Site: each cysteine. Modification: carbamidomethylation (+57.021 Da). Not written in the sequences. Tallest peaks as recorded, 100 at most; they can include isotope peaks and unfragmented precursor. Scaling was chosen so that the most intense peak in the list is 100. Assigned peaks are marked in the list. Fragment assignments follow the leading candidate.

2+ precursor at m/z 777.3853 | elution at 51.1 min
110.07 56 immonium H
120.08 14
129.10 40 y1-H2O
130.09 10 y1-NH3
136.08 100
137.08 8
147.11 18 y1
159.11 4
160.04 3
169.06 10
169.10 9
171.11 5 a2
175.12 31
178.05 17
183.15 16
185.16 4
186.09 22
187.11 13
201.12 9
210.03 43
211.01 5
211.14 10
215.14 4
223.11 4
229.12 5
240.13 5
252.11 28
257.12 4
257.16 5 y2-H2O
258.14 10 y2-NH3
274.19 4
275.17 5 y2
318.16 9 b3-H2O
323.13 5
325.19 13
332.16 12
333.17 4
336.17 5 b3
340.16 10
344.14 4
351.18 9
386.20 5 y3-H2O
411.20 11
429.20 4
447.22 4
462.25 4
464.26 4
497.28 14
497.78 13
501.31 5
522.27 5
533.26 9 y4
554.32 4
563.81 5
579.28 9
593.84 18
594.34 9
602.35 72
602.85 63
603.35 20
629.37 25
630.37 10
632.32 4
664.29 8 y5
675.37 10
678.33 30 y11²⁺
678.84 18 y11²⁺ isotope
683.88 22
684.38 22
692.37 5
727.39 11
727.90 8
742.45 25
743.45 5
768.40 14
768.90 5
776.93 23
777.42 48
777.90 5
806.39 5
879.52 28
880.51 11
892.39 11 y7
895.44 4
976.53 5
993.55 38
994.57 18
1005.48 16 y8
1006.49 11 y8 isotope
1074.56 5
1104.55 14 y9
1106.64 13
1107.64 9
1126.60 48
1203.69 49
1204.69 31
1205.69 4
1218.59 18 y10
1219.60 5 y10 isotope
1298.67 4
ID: TPHNVIDIMEEQK (99%)
Mods: none; Monoisotopic mass: 1552.7555 Da; Mass error: +0.3 ppm; Intensity explained: 20%; Backbone bonds with an ion: 9 of 12; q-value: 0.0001
Likely co-fragmented peptide: ANATAPAINVIENEK (2+), giving 186.09 = b2, 257.12 = b3, 429.20 = b5, 632.32 = y5, 1126.60 = y10

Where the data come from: Sample details: organism: human gut metagenome; material: feces; clinical group: healthy; extract: protein fraction from sequential DNA/RNA/protein extraction, in-gel tryptic digest. Enzyme used for proteolysis: trypsin. The mass spectrometer used for acquisition was Q Exactive HF.